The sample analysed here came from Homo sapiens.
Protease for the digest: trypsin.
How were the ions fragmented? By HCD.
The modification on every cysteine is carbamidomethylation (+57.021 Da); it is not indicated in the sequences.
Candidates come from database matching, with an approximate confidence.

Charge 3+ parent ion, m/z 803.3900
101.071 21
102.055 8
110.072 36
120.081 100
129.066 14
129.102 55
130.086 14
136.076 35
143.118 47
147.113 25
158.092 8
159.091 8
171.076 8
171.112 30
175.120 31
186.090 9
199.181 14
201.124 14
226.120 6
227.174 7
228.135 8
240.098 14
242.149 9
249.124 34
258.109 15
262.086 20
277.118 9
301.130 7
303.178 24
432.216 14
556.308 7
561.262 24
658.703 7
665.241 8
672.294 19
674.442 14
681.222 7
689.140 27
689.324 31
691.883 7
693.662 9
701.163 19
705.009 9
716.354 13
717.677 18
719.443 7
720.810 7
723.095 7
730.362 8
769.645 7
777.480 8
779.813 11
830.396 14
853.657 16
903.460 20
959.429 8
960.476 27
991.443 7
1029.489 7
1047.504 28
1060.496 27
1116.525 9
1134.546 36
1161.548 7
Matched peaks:
143.118  a(2)
1134.546  y(10)
689.324  y(5)
175.120  y(1)
171.112  b(2)
1047.504  y(9)
1060.496  y(19)-NH3++
960.476  y(8)
303.178  y(2)
561.262  y(4)
101.071  imm Q
903.460  y(7)
672.294  y(5)-NH3
432.216  y(3)
830.396  b(8)-NH3
716.354  b(14)-NH3++
1116.525  y(10)-H2O
102.055  imm E
158.092  y(1)-NH3
1029.489  y(9)-H2O
1161.548  b(11)
Hits:
1. AVTCSSIKENALSSGTLQEEQR (0.90)
PTMs: only the fixed ones | Elemental formula: C97H166N30O39S | Calculated mass: 2407.1649 Da | Mass error: -6.9 ppm | Bond coverage: 11 of 21 | Protein: A-kinase anchor protein 13 (AKAP13, Q12802) | Location: 931-952